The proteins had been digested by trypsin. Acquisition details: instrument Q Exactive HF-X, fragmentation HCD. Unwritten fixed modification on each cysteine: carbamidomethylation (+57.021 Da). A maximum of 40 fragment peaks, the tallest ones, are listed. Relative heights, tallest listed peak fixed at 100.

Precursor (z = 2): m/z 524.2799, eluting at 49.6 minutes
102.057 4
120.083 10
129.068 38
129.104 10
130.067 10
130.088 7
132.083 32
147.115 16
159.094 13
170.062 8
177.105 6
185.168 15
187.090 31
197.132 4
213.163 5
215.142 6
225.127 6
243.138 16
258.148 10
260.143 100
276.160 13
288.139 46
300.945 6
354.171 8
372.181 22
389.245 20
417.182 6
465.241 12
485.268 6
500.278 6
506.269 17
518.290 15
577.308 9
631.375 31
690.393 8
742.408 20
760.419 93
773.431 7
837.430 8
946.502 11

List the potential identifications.
1. TWELELEK - 0.99

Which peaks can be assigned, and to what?
102.057 is immonium E | 129.104 is y1-H2O | 130.088 is y1-NH3 | 147.115 is y1 | 159.094 is immonium W | 215.142 is internal EL-CO | 225.127 is internal EL-H2O | 243.138 is internal EL | 258.148 is y2-H2O | 260.143 is a2 | 276.160 is y2 | 288.139 is b2 | 354.171 is internal ELE-H2O | 372.181 is internal ELE | 389.245 is y3 | 417.182 is b3 | 465.241 is y7-NH3^2 | 485.268 is internal ELEL | 500.278 is y4-H2O | 518.290 is y4 | 631.375 is y5 | 742.408 is y6-H2O | 760.419 is y6 | 946.502 is y7

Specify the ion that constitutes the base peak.
It is a2 at m/z 260.143: the first 2 residues (TW), charge 1+, minus CO.

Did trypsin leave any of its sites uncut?
No, none.